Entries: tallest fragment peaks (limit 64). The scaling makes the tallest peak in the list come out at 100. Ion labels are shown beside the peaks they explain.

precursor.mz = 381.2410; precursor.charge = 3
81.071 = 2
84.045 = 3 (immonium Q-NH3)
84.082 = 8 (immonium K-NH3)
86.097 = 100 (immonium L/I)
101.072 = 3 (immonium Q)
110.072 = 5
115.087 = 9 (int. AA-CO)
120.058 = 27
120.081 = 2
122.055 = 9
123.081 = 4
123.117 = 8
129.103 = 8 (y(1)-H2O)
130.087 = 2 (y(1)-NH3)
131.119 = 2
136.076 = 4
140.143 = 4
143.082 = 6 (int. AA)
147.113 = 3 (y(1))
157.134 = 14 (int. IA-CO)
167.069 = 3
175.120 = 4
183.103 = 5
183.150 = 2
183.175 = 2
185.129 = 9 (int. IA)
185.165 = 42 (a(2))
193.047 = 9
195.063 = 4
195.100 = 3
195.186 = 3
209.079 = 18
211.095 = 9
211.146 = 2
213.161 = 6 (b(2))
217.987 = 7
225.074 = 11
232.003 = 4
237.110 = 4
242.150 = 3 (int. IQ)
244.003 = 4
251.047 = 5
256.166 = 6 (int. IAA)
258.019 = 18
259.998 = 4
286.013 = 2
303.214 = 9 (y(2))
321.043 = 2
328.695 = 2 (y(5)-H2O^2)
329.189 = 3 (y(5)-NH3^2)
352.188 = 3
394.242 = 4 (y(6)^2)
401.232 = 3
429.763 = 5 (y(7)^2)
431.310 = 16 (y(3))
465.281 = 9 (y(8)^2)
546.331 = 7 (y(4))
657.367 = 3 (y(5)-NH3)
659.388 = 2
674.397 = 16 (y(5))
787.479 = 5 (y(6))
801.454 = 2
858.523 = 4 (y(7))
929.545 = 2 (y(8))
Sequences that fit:
* VIAAIQDKRK (prob. 0.99)
PTMs: none
Elemental formula: C50H92N16O14
Precursor error: +2.9 ppm
Share of listed intensity explained: 61%
Backbone bonds with an ion: 8 of 9
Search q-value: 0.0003
Species: Nitrospira moscoviensis
Precursor neutral mass: 1140.701 Da
Order not fixed by the main ion series: V1-I2

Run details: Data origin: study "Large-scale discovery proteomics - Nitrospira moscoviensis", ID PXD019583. The sample was sourced from Nitrospira moscoviensis. Conditions of this sample: strain: M-1; genome: NZ_CP011801.1; material: cells; medium: NOB mineral salts medium with nitrite; setting: membrane bioreactor, steady state; extract: membrane protein fraction (DDM solubilised). Protein digestion was performed with trypsin. Source instrument: Q Exactive.